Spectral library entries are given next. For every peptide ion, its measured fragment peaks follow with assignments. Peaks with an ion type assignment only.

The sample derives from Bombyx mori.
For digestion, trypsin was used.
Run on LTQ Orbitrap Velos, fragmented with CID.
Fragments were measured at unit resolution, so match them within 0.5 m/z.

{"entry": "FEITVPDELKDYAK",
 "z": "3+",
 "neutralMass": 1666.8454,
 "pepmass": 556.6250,
 "mass": [249.18, 277.21, 362.37, 390.40, 391.39, 496.40, 539.90, 572.54, 639.90, 696.79, 761.24, 931.47],
 "I": [58, 100, 2, 23, 3, 7, 7, 4, 9, 83, 10, 2],
 "ion": ["a2", "b2", "a3", "b3", "b3 13C", "y4", "y9^2+", "b5-H2O", "y11^2+", "y12^2+", "y13^2+", "b8"]}
Confidence: high, 98%

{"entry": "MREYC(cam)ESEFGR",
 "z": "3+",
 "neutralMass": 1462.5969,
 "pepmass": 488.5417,
 "mass": [175.11, 232.18, 288.24, 379.30, 380.37, 435.25, 445.31, 478.85, 508.35, 509.44, 580.34, 581.46, 595.36, 596.42, 706.45, 724.48, 725.55, 740.50, 741.41, 869.45, 870.33, 956.51],
 "I": [3, 19, 8, 100, 12, 14, 9, 15, 50, 10, 24, 9, 74, 20, 14, 42, 15, 12, 8, 27, 8, 7],
 "ion": ["y1", "y2", "b2", "y3", "y3 13C", "b6^2+", "y10^3+", "b7^2+", "y4", "y4 13C", "b4", "b4 13C", "y5", "y5 13C", "y6-H2O", "y6", "y6 13C", "b5", "b5 13C", "b6", "b6 13C", "b7"]}
Confidence: high, 99%

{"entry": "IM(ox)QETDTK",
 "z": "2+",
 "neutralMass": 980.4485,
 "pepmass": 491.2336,
 "mass": [230.31, 248.24, 261.27, 389.39, 464.35, 518.25, 575.45, 593.41, 594.56, 601.30, 619.46, 703.50, 716.45, 721.45, 722.44, 734.52, 735.37, 817.55, 835.52, 836.40, 868.40, 869.56],
 "I": [5, 32, 20, 8, 5, 4, 3, 14, 1, 2, 2, 16, 6, 100, 24, 43, 7, 3, 5, 2, 5, 3],
 "ion": ["y2-H2O", "y2", "b2", "b3", "y4", "b4", "y5-H2O", "y5", "y5 13C", "b5-H2O", "b5", "y6-H2O", "b6-H2O", "y6", "y6 13C", "b6", "b6 13C", "b7-H2O", "b7", "b7 13C", "y7", "y7 13C"]}
Confidence: high, 99%